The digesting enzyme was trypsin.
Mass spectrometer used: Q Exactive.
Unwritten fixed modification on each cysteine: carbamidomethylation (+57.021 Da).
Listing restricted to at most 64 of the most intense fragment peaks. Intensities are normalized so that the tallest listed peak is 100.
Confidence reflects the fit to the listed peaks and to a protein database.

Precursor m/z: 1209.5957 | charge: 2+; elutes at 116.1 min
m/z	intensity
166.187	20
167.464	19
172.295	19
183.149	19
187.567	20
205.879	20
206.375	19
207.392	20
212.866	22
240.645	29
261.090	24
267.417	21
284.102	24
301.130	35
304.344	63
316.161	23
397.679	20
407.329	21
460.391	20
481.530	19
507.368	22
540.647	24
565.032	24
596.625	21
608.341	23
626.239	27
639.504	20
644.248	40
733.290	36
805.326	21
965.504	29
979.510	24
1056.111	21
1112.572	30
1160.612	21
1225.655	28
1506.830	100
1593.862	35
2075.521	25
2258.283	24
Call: EMWNTYSPIALFASAQNFVTK
Confidence in the match: probable, 90%
Mods: none | Molecular formula: C112H164N26O32S | Calculated mass: 2417.1726 Da | Backbone bonds with an ion: 7 of 20 | Measured neutral mass: 2417.177 Da | Residues whose order the peaks leave open: E1-M2, W3-Y6, P8-A10, A13-Q16, N17-K21
What each peak is:
| m/z | ion |
|---|---|
| 608.34 | y5 |
| 965.50 | y9 |
| 1112.57 | y10 |
| 1225.66 | y11 |
| 1506.83 | y14 |
| 1593.86 | y15 |
| 261.09 | b2 |
| 644.25 | b5-H2O |